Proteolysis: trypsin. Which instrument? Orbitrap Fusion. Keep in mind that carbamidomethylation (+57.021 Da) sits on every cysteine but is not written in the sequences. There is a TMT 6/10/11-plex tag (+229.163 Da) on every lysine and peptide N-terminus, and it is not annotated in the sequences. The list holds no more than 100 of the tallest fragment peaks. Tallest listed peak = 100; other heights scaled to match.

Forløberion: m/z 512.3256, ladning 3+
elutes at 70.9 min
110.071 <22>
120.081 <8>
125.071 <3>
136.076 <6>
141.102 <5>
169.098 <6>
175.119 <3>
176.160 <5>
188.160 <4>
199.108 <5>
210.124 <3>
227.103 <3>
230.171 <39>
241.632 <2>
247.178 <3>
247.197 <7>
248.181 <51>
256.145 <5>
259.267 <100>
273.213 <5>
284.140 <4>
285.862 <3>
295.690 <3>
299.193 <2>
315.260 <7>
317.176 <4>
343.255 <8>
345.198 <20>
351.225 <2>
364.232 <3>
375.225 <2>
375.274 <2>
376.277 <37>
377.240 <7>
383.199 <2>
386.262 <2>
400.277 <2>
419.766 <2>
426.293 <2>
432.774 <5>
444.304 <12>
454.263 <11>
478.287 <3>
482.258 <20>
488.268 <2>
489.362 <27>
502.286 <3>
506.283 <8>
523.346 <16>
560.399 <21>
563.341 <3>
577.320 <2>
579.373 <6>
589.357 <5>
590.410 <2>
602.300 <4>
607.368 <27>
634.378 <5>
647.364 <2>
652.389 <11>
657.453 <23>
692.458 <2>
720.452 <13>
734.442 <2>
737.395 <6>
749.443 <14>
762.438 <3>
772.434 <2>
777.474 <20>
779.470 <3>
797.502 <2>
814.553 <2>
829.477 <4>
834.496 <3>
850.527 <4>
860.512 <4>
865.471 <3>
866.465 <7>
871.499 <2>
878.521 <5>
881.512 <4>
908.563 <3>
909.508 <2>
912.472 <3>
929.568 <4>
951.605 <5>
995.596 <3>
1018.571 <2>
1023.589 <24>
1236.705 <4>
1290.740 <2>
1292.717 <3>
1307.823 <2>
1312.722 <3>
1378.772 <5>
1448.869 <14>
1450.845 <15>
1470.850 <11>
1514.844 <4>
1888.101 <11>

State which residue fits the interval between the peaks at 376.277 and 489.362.
A residue mass of 113.084, that of leucine or isoleucine (L/I), matches the observed gap of 113.085.

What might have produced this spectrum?
ITYLGTPAIK, near certain

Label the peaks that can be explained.
imm(Y) (136.08), tag ion (230.17), a1 (315.26), b1 (343.26), y1 (376.28), b2-H2O (426.29), b2 (444.30), y2 (489.36), y3 (560.40), a3 (579.37), b3-H2O (589.36), b3 (607.37), y4 (657.45), a4 (692.46), b4 (720.45), b5 (777.47), a6 (850.53), b6-H2O (860.51), b6 (878.52)